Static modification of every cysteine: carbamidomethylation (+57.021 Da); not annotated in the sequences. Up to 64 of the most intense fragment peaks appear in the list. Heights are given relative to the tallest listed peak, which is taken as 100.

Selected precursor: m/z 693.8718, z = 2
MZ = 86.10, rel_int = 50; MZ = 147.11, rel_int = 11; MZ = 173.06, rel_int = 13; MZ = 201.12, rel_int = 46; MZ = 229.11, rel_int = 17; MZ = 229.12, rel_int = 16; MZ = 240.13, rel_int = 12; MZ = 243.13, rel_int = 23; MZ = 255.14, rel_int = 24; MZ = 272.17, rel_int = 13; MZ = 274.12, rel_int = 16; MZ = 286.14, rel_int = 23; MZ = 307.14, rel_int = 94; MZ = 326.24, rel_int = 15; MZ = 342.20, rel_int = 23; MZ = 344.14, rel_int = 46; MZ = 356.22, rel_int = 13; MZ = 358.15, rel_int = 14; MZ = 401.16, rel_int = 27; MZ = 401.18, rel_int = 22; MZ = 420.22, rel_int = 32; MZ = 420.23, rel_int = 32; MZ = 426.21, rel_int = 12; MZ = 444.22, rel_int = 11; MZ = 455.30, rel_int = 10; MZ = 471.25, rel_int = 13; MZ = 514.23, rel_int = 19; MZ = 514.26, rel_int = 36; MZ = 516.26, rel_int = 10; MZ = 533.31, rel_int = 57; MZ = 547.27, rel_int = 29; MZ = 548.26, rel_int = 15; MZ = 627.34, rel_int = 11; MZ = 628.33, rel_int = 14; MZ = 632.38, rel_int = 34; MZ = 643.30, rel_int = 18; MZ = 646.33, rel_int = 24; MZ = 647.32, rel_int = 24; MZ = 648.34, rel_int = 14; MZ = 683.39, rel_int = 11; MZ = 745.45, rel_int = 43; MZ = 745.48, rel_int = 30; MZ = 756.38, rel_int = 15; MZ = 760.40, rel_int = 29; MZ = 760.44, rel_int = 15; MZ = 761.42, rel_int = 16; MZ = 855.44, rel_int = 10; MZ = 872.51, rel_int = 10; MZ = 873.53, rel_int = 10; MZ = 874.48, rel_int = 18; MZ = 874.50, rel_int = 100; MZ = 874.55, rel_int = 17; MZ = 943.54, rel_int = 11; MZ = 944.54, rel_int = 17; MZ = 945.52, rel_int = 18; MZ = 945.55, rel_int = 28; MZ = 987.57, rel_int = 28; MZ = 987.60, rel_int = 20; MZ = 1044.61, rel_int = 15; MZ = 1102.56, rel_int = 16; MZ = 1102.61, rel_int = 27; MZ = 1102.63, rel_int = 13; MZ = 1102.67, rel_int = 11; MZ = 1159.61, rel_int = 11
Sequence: GINDVKELIEEK
Confidence: about even, 60%
Assignments:
ion	m/z
y6	760.40
y8	987.57
y9	1102.61
b6	627.34
b7	756.38
Imm-L/I	86.10

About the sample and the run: Species of origin: Homo sapiens. Shotgun proteome profiling of a human induced pluripotent stem cell line using a long monolithic silica C18 column without prefractionation. Replicate injections were measured to build a protein database; no experimental comparison is designed. Sample details: material: induced pluripotent stem cells; strain: 32R1-P32. The peptides come from proteins digested with trypsin. Instrument = TripleTOF 5600.